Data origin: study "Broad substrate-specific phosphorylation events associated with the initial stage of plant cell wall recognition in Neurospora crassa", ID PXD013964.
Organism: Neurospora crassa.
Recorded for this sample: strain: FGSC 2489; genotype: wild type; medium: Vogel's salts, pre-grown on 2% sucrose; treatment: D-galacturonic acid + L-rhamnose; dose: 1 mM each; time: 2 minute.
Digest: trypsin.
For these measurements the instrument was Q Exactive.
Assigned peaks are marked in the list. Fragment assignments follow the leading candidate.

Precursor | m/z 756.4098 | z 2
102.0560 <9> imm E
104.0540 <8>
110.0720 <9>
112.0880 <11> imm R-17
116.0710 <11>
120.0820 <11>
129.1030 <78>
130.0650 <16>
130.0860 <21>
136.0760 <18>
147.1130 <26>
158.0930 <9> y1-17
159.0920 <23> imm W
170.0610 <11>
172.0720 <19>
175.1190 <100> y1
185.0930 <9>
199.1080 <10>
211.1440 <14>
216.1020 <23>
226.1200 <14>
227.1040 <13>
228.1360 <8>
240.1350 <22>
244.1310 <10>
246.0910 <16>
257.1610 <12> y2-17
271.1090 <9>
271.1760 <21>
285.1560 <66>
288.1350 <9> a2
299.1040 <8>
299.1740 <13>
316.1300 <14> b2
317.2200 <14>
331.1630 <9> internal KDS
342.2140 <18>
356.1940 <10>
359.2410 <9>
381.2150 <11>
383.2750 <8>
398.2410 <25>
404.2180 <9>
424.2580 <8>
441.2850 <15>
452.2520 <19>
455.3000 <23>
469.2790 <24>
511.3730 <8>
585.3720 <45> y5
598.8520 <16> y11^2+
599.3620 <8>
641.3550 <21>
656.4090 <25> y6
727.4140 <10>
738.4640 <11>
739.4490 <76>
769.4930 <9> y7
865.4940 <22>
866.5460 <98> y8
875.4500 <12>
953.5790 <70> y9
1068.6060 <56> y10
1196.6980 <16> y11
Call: WEKDSPLAPTIVR, 0.90
Modifications: none
Molecular formula: C69H110N18O20
Calculated monoisotopic mass: 1510.8144 Da
Precursor mass error: -6.2 ppm
Bonds covered: 8 of 12
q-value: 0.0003
Protein match: Cytochrome P450 51 (NCU02624, Q7SDI6)
Position in protein: 423-435
Taxon: Neurospora crassa
Precursor neutral mass: 1510.805 Da
Order taken from the database: W1-E2, P9-V12